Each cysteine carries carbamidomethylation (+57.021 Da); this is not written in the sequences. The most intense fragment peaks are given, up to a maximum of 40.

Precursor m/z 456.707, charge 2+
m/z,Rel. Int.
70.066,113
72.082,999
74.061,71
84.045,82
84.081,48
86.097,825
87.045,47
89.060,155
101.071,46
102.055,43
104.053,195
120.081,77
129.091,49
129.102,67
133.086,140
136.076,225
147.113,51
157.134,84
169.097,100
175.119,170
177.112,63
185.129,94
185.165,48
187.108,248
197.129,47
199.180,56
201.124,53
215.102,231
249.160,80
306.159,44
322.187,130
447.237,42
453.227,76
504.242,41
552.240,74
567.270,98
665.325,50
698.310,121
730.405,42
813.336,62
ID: VDMNFMR
Match confidence: 99%
Elemental formula: C38H61N11O11S2
Monoisotopic mass: 911.3993 Da
Explained intensity: 44%
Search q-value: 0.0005
From protein: Sodium bicarbonate cotransporter 3 (SLC4A7, Q9Y6M7)
Species: Homo sapiens
What each peak is: V immonium = 72.082; M immonium = 104.053; F immonium = 120.081; y1 = 175.119; a2 = 187.108; b2 = 215.102; y2 = 306.159; y3 = 453.227; y4 = 567.270; y5 = 698.310; y6 = 813.336

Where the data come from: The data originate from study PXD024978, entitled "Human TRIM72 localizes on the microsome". The biological material was derived from Homo sapiens. The proteins were cleaved with trypsin. Recorded with HCD fragmentation (instrument: Q Exactive).